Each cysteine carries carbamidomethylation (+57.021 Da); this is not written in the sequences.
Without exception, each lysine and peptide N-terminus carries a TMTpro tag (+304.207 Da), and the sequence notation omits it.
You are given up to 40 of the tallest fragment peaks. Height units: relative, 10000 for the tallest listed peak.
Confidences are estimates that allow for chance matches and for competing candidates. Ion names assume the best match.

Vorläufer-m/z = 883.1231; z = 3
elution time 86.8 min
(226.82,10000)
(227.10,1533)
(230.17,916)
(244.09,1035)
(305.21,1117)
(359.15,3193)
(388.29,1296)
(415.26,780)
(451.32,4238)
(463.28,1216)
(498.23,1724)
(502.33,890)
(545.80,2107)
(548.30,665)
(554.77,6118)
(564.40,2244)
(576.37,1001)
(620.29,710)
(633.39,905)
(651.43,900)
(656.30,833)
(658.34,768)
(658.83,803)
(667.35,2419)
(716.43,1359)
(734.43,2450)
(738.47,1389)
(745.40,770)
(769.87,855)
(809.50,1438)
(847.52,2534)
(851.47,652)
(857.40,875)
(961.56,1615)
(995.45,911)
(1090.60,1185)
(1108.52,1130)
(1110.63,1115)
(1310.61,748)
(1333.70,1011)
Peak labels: y_1 (451.32), y_2 (564.40), y_3 (651.43), y_4 (738.47), y_5 (809.50), y_8 (1110.63), b_3 (548.30), b_7 (995.45), b_8 (1108.52), b_10 (1310.61), tag ion (305.21)
Peptide call: DGAGM(ox)ENLMAQVSDVASSLK
Conf.: almost certain, 99%
Runners-up: none found
Calculated mass: 2646.3490 Da | Mass error: -0.6 ppm | Share of listed intensity explained: 24% | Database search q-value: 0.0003 | Precursor neutral mass: 2646.347 Da

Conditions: The sample was sourced from Bdellovibrio bacteriovorus HD100. Sample conditions: strain: HD100 and K-12 MG1655; material: cell pellet; genotype: wild type; medium: Ca/HEPES buffer. The protease here was trypsin. Spectra from Orbitrap Fusion Lumos.